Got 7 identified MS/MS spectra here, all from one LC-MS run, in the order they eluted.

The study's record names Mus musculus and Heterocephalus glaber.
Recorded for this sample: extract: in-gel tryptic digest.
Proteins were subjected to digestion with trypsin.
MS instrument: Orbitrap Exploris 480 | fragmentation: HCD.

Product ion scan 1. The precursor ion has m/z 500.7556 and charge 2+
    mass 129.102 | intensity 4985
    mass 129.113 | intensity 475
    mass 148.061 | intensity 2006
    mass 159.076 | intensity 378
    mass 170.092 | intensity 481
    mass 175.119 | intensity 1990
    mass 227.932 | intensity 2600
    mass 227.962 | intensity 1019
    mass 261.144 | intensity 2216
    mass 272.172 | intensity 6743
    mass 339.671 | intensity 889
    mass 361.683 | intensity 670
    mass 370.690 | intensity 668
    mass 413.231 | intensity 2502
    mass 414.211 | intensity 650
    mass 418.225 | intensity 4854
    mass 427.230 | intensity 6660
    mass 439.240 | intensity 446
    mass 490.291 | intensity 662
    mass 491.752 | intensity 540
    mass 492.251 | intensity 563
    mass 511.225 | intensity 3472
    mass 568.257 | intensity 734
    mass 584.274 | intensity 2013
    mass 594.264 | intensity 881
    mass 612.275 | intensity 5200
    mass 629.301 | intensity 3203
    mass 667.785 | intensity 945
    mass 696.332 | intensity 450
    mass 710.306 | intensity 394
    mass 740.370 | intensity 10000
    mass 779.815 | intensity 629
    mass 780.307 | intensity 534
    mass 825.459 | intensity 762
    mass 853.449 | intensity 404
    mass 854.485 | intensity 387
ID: [Gln->pyro-Glu]-QQRDTKLE
ID confidence: 85%
Fragment ions: 148.061 = y1, 261.144 = y2, 490.291 = y4, 511.225 = b4, 612.275 = b5, 740.370 = b6, 370.690 = b6++, 853.449 = b7, 427.230 = b7++, 594.264 = b5-H2O, 361.683 = b6-H2O++, 418.225 = b7-H2O++, 825.459 = a7, 491.752 = precursor-H2O++, 492.251 = precursor-NH3++, 129.113 = imm(R)

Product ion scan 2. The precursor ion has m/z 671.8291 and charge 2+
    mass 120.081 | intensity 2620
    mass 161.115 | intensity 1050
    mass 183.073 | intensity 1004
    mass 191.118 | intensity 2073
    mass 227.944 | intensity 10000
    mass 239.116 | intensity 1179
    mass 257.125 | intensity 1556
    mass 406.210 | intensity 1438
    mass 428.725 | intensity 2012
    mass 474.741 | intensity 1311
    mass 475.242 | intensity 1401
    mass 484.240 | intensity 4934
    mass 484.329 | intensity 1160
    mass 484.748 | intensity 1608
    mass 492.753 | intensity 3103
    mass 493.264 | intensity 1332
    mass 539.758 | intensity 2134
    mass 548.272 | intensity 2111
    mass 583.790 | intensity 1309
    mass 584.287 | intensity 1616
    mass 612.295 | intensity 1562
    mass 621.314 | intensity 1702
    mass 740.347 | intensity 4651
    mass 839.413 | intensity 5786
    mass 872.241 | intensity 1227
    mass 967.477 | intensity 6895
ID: FAQQHQVQQAAS
ID confidence: 98%
Fragment ions: 612.295 = b5, 740.347 = b6, 839.413 = b7, 967.477 = b8, 484.240 = b8++, 548.272 = b9++, 583.790 = b10++, 475.242 = b8-H2O++, 539.758 = b9-NH3++, 191.118 = a2, 257.125 = int(QQ), 120.081 = imm(F), 584.287 = b10++ isotope

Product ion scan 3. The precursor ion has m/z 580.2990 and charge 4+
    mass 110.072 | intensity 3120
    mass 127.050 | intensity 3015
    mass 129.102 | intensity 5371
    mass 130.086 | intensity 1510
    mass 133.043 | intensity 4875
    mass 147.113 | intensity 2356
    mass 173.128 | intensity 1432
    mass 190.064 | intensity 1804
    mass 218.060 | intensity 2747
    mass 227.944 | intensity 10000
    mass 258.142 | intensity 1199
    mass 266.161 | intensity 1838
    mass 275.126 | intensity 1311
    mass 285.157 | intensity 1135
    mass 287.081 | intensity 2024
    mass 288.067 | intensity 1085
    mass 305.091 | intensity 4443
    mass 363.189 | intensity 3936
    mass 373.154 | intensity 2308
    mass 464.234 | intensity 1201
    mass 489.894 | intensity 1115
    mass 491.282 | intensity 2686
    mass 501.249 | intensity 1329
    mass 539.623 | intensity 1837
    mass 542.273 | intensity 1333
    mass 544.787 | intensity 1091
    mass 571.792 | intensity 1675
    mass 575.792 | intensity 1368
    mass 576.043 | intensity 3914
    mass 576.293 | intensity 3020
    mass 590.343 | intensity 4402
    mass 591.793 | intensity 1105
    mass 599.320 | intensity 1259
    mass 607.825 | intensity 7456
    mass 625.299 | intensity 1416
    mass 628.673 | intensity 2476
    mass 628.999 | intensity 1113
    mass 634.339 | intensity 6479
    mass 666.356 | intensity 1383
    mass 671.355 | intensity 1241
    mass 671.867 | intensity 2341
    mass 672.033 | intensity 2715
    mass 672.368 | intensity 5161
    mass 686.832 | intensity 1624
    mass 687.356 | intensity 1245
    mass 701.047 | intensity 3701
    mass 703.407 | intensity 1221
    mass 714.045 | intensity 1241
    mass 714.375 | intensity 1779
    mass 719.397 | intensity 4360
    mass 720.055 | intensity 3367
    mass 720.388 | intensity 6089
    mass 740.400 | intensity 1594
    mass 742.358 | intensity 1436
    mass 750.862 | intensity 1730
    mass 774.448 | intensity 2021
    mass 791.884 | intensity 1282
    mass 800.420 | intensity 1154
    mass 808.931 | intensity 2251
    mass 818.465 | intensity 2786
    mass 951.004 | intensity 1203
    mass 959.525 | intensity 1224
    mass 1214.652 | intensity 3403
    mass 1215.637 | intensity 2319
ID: C[Carbamidomethyl]GSLGNIHHKPGGGQVEVKSEK
ID confidence: 99%
Fragment ions: 147.113 = y1, 363.189 = y3, 491.282 = y4, 719.397 = y6, 818.465 = y7, 607.825 = y12++, 671.867 = y13++, 740.400 = y14++, 808.931 = y15++, 539.623 = y15+++, 951.004 = y18++, 634.339 = y18+++, 672.033 = y19+++, 701.047 = y20+++, 720.055 = y21+++, 218.060 = b2, 305.091 = b3, 686.832 = b14++, 750.862 = b15++, 129.102 = y1-H2O, 130.086 = y1-NH3, 800.420 = y15-NH3++, 287.081 = b3-H2O, 791.884 = b16-NH3++, 133.043 = a1, 190.064 = a2, 575.792 = precursor-H2O++++, 576.043 = precursor-NH3++++, 266.161 = int(HK), 275.126 = int(HH), 285.157 = int(LGN), 110.072 = imm(H), 576.293 = precursor-NH3++++ isotope, 672.368 = y19+++ isotope, 720.388 = y21+++ isotope

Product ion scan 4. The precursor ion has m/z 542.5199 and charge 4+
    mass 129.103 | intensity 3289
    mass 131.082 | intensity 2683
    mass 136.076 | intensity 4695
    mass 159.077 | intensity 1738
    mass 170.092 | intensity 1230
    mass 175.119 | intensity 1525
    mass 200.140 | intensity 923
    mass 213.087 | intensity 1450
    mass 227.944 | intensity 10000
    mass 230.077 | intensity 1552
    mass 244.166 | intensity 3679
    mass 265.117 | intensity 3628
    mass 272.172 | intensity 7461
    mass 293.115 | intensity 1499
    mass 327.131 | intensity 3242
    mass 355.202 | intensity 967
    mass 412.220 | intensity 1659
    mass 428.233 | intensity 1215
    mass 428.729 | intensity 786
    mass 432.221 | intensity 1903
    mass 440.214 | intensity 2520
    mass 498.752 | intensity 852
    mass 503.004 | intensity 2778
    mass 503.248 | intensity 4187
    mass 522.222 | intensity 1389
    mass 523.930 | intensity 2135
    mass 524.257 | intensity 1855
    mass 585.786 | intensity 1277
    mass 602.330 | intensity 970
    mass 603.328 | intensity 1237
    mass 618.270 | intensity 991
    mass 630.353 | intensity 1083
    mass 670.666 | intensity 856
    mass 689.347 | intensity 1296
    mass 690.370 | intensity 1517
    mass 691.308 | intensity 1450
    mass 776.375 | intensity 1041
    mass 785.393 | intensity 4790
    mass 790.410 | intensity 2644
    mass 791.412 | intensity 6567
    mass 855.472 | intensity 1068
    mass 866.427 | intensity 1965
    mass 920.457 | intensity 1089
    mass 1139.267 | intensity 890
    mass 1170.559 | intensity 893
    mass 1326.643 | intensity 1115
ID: ASPDNLPSSKAEDGPAKEEPK
ID confidence: 90%
Fragment ions: 244.166 = y2, 428.233 = y8++, 1170.559 = y11, 585.786 = y11++, 785.393 = y15++, 523.930 = y15+++, 503.004 = y19++++, 159.077 = b2, 129.103 = y1-H2O, 355.202 = y3-H2O, 131.082 = a2, 327.131 = int(PDN), 412.220 = int(NLPS), 440.214 = int(PDNL)

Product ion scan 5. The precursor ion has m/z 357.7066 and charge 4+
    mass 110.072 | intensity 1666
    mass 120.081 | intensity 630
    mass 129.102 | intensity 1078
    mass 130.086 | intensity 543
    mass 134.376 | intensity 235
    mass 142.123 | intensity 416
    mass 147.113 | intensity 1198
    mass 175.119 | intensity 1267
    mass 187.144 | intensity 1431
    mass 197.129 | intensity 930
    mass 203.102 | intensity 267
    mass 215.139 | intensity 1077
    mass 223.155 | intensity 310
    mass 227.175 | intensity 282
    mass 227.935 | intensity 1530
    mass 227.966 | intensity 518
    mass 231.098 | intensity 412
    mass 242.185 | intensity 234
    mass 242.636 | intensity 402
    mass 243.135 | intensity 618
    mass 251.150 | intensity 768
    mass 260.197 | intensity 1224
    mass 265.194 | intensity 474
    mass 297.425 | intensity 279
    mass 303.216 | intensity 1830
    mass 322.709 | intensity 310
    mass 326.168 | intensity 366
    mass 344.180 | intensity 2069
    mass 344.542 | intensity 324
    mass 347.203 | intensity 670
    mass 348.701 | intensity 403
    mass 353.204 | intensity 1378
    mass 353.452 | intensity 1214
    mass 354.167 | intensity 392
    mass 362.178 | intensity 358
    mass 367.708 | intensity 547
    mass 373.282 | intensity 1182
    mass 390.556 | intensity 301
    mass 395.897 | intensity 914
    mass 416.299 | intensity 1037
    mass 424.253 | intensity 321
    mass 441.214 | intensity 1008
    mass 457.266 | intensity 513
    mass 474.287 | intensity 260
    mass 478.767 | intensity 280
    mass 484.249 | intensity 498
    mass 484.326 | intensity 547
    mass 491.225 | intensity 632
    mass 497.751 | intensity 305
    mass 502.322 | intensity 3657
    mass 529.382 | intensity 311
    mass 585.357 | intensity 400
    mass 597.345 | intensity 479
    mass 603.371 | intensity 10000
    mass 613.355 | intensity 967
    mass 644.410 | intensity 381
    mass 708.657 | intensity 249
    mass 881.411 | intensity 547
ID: ELHEKFDLLKR
ID confidence: 99%
Fragment ions: 175.119 = y1, 303.216 = y2, 416.299 = y3, 529.382 = y4, 265.194 = y4++, 644.410 = y5, 322.709 = y5++, 395.897 = y9+++, 243.135 = b2, 491.225 = b4-H2O, 881.411 = b7-H2O, 441.214 = b7-H2O++, 497.751 = b8-H2O++, 215.139 = a2, 353.204 = precursor-H2O++++, 353.452 = precursor-NH3++++, 110.072 = imm(H), 120.081 = imm(F)

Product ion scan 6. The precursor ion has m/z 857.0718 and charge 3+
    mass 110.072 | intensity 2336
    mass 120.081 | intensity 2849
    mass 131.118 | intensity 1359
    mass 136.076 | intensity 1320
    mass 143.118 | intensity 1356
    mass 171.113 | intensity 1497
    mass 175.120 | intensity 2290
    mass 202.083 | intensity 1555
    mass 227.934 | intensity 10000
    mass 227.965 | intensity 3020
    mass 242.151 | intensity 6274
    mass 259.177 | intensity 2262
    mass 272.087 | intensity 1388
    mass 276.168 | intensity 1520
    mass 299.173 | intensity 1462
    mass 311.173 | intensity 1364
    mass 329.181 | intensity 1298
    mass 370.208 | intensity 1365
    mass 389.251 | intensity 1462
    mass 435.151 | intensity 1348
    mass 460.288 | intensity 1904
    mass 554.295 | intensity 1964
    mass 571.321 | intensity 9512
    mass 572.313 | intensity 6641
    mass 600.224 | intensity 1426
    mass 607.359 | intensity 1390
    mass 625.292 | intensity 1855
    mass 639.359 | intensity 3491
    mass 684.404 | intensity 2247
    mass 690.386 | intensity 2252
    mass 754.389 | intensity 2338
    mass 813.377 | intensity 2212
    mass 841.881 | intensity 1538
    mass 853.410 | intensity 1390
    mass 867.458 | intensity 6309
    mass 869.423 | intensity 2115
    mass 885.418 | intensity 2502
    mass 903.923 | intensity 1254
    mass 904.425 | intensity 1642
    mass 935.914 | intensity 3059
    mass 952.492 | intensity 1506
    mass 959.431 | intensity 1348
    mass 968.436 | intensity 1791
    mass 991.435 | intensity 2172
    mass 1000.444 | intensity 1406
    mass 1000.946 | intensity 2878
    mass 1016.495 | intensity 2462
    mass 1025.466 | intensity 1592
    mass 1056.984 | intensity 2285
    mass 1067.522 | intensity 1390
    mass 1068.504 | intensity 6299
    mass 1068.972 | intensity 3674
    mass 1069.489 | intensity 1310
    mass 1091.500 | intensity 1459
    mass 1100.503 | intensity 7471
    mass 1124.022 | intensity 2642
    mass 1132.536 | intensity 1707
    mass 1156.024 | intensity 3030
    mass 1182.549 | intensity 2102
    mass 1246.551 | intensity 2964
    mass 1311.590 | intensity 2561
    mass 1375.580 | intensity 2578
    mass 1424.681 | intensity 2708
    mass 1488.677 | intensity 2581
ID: AGLQSLETSGHLEDDFDM[Oxidation]FALTR
ID confidence: 99%
Fragment ions: 175.120 = y1, 276.168 = y2, 389.251 = y3, 460.288 = y4, 607.359 = y5, 754.389 = y6, 869.423 = y7, 1016.495 = y8, 1246.551 = y10, 1375.580 = y11, 1488.677 = y12, 813.377 = y13++, 841.881 = y14++, 935.914 = y16++, 1000.444 = y17++, 1056.984 = y18++, 1100.503 = y19++, 242.151 = b3, 370.208 = b4, 952.492 = y8-CH4SO, 1067.522 = y9-CH4SO, 1182.549 = y10-CH4SO, 1311.590 = y11-CH4SO, 1424.681 = y12-CH4SO, 903.923 = y16-CH4SO++, 991.435 = y17-H2O++, 1068.504 = y19-CH4SO++, 1091.500 = y19-H2O++, 1156.024 = y20-NH3++, 299.173 = int(GLQ), 311.173 = int(LQS-H2O), 329.181 = int(LQS), 110.072 = imm(H), 120.081 = imm(F), 904.425 = y16-CH4SO++ isotope, 1000.946 = y17++ isotope

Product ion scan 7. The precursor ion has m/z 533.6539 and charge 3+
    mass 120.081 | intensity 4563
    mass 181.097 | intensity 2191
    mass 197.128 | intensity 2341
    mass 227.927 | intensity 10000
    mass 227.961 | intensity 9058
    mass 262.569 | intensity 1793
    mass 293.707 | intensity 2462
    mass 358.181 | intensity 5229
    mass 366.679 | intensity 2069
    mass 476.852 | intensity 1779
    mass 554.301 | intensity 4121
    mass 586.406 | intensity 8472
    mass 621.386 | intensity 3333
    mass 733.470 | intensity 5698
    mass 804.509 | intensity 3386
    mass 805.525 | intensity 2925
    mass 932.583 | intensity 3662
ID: M[Oxidation]PIPVIQAFGILKR
ID confidence: 90%
Fragment ions: 586.406 = y5, 293.707 = y5++, 733.470 = y6, 804.509 = y7, 932.583 = y8, 621.386 = y11++, 358.181 = b3, 554.301 = b5, 181.097 = b2-CH4SO, 197.128 = int(PV), 120.081 = imm(F)